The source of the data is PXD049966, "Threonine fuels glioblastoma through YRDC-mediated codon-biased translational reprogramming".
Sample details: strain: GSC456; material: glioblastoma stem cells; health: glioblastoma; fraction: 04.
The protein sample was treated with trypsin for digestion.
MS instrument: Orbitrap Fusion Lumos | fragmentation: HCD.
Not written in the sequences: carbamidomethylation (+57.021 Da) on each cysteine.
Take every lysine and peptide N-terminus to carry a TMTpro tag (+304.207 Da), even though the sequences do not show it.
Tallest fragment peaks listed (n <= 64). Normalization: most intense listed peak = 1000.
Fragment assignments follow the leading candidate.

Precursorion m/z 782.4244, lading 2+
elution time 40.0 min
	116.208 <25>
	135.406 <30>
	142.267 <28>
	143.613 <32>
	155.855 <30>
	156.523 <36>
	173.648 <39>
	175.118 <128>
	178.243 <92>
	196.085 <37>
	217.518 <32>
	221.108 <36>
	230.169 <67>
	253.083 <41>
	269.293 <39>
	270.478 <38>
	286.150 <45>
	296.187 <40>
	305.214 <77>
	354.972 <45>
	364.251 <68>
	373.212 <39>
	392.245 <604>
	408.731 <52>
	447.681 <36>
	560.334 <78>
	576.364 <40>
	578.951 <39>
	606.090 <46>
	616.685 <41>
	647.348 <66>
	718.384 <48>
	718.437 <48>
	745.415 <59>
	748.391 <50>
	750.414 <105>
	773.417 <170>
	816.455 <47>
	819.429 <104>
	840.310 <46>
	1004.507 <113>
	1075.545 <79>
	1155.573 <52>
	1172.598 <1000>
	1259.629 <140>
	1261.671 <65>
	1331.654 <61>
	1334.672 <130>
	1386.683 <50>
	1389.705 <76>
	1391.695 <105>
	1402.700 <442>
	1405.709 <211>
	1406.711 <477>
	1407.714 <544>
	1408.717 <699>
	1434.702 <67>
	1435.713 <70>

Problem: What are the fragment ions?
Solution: y1 at 175.118; y7 at 748.391; y8 at 819.429; y10 at 1004.507; y11 at 1075.545; y12 at 1172.598; b1 at 392.245; b3 at 560.334; b5 at 745.415; b6 at 816.455; b11 at 1261.671; y2-NH3 at 286.150; y12-NH3 at 1155.573; a1 at 364.251; precursor-H2O²⁺ at 773.417; tag ion at 305.214

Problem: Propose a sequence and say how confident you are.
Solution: SPAGQASSSLAQR (confidence 0.99)

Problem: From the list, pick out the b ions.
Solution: b1, b3, b5, b6 and b11.

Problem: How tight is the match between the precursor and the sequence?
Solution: A theoretical m/z of 782.4241 puts the error at +0.3 ppm.